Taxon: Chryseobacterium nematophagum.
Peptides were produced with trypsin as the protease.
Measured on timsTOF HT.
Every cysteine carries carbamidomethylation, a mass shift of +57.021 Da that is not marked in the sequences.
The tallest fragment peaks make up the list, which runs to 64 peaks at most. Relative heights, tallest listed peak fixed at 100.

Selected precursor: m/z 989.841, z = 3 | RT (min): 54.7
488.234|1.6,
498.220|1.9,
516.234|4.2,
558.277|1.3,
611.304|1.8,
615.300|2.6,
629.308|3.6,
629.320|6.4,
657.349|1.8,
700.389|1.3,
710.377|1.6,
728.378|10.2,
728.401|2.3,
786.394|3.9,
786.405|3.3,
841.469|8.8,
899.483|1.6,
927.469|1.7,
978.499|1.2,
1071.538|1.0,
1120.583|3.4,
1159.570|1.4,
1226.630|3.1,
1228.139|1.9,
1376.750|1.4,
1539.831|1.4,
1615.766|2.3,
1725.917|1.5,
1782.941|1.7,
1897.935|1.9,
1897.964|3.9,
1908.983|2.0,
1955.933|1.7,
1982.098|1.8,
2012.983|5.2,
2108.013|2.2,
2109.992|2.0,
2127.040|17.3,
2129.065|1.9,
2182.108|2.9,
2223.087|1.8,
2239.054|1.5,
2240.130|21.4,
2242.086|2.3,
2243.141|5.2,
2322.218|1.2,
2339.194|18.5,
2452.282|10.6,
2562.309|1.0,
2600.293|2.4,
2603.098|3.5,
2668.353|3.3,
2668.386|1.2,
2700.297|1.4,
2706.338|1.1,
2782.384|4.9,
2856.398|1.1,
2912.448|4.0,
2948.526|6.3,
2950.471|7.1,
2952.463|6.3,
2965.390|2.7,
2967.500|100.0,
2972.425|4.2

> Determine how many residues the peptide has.
Residues: 27.

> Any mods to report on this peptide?
No, nothing to report.

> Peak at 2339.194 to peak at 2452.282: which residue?
Observed 113.088, residue mass 113.084, matched to leucine or isoleucine (L/I).

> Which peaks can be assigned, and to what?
{"y7": 786.394, "y8": 899.483, "y12": 1376.750, "y13": 1539.831, "y15": 1725.917, "y16": 1782.941, "y17": 1897.964, "y18": 2012.983, "y19": 2127.040, "y20": 2240.130, "y20++": 1120.583, "y21": 2339.194, "y22": 2452.282, "y22++": 1226.630, "y24": 2668.353, "b5": 516.234, "b6": 629.320, "b7": 728.378, "b8": 841.469, "b18": 1955.933, "b20": 2182.108, "y19-NH3": 2109.992, "y20-NH3": 2223.087, "b5-H2O": 498.220, "b6-H2O": 611.304, "b7-H2O": 710.377, "a5": 488.234, "a7": 700.389, "precursor": 2967.500}

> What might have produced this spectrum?
LADSELVLNDDGSVYHLNLLPEDIANK
Est. probability: 99%